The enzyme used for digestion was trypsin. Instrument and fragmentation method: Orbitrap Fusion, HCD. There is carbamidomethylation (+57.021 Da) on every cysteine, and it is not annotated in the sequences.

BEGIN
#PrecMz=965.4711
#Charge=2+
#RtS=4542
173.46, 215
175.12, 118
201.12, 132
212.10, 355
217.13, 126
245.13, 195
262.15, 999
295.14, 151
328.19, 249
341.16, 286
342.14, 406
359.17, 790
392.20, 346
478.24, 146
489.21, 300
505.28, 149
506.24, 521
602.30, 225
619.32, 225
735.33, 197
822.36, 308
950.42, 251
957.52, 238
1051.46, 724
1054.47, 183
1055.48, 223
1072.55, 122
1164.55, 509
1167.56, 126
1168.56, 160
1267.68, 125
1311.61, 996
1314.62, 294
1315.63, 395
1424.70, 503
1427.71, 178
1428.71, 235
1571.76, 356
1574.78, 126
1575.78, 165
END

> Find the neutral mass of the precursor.
1928.928 Da, the result of (m/z minus 1.00728) times 2.

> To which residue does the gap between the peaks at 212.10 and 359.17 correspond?
Observed difference: 147.07. Matching residue: phenylalanine (F). Residue mass: 147.07.

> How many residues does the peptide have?
17 residues.

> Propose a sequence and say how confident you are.
1. NPFFIFLTQSGETADSR - 99%

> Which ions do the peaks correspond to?
175.12 y1, 262.15 y2, 735.33 y7, 822.36 y8, 950.42 y9, 1051.46 y10, 1164.55 y11, 1311.61 y12, 1424.70 y13, 1571.76 y14, 212.10 b2, 359.17 b3, 506.24 b4, 619.32 b5, 341.16 b3-H2O, 342.14 b3-NH3, 489.21 b4-NH3, 602.30 b5-NH3, 478.24 a4, 217.13 internal PF-CO, 245.13 internal PF, 295.14 internal FF, 392.20 internal PFF, 505.28 internal PFFI